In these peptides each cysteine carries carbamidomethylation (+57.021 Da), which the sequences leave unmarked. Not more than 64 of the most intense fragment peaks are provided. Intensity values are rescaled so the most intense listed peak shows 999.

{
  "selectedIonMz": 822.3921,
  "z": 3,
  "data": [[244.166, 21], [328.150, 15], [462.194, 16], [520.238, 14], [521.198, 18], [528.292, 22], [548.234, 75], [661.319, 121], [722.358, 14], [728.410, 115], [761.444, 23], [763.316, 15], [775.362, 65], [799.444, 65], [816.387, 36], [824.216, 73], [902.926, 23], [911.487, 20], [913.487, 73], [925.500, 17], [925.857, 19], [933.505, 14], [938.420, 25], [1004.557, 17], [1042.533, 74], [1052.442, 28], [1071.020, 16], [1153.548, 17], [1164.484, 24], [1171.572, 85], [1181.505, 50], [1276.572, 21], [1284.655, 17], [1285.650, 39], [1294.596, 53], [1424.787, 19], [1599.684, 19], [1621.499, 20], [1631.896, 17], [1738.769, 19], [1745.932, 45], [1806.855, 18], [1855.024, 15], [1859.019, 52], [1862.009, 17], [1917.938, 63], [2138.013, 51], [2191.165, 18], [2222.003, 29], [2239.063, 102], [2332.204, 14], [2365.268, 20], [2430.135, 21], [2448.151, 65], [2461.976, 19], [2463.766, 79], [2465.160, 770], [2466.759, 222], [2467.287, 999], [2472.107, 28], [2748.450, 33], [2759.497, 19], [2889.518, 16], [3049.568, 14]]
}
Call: PETGYINYDQLEENASLFHPK, 99%
Mods: none
Calculated mass: 2464.1547 Da
Error: -0.1 ppm
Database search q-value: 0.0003
From protein: Serine hydroxymethyltransferase, cytosolic (Shmt1, P50431)
Organism: Mus musculus
Precursor neutral mass: 2464.154 Da
Termini: one end was not made by the enzyme
Marked peaks: 2465.160 = precursor; 661.319 = b6; 728.410 = y6; 2239.063 = y19; 1171.572 = y10; 548.234 = b5; 1042.533 = y9; 913.487 = y8; 775.362 = b7; 799.444 = y7; 1917.938 = y16; 1294.596 = b11; 2138.013 = y18; 1181.505 = b10; 816.387 = precursor-H2O(3+); 2222.003 = b19; 938.420 = b8; 1164.484 = b10-NH3; 902.926 = y15(2+); 528.292 = y4; 244.166 = y2; 1276.572 = b11-H2O; 521.198 = NYDQ internal; 1284.655 = y11; 328.150 = b3; 520.238 = a5

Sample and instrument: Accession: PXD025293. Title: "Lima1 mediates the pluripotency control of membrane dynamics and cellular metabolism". Organism of origin: Mus musculus. Experimental condition: treatment: proximity-dependent biotinylation of Lima1 interactors; extract: anti-biotin antibody enrichment of biotinylated peptides. Digestion of the proteins employed trypsin. Instrument of acquisition: timsTOF Pro. Processing: isotope clusters collapsed and converted to charge 1; other peaks left as measured.